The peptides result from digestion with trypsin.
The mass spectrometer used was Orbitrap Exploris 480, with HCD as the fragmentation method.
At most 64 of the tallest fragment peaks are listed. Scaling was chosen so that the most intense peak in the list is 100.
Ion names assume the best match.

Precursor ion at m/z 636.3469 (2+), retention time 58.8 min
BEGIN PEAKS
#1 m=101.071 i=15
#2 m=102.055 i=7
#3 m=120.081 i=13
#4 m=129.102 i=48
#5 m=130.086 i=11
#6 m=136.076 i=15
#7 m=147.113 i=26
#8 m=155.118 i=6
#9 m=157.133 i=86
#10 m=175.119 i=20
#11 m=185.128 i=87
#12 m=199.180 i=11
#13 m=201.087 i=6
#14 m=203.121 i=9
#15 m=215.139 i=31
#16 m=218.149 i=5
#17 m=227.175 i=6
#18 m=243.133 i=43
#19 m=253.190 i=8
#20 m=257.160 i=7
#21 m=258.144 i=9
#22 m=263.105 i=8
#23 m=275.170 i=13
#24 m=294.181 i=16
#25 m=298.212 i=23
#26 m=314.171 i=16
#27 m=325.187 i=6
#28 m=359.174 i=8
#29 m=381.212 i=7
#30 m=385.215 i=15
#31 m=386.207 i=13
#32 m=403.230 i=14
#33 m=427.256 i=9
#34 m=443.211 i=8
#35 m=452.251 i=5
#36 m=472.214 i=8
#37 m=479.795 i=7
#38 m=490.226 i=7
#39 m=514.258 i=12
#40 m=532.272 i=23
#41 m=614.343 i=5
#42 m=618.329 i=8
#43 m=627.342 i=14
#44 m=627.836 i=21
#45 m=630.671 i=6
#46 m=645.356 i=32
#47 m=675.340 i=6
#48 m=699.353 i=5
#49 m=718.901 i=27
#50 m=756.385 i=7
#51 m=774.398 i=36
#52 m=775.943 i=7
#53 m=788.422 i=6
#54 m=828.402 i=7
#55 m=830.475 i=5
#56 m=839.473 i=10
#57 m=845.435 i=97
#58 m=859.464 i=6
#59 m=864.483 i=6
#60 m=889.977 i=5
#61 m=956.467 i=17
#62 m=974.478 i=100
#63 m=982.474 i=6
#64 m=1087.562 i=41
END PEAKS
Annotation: 147.113 (y1 +K), 275.170 (y2 +Q), 403.230 (y3 +Q), 532.272 (y4 +E), 645.356 (y5 +L), 774.398 (y6 +E), 845.435 (y7 +A), 974.478 (y8 +E), 1087.562 (y9 +I), 185.128 (b2 +AL), 298.212 (b3 +I), 427.256 (b4 +E), 129.102 (y1-H2O), 130.086 (y1-NH3), 257.160 (y2-H2O), 258.144 (y2-NH3), 386.207 (y3-NH3), 514.258 (y4-H2O), 756.385 (y6-H2O), 828.402 (y7-NH3), 956.467 (y8-H2O), 157.133 (a2), 627.836 (parent-NH3^2+), 199.180 (int LI-CO), 201.087 (int EA), 215.139 (int IE-CO), 227.175 (int LI), 243.133 (int IE), 314.171 (int IEA), 443.211 (int IEAE), 101.071 (Q immonium), 102.055 (E immonium)
Rank 1: ALIEAELEQQK
Probability correct: 99%
Runners-up: -
Elemental formula: C55H94N14O20; Calculated monoisotopic mass: 1270.6769 Da; Error: +1.9 ppm; Intensity explained: 76%; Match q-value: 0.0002; Neutral mass: 1270.679 Da; Order not fixed by the main ion series: A1-L2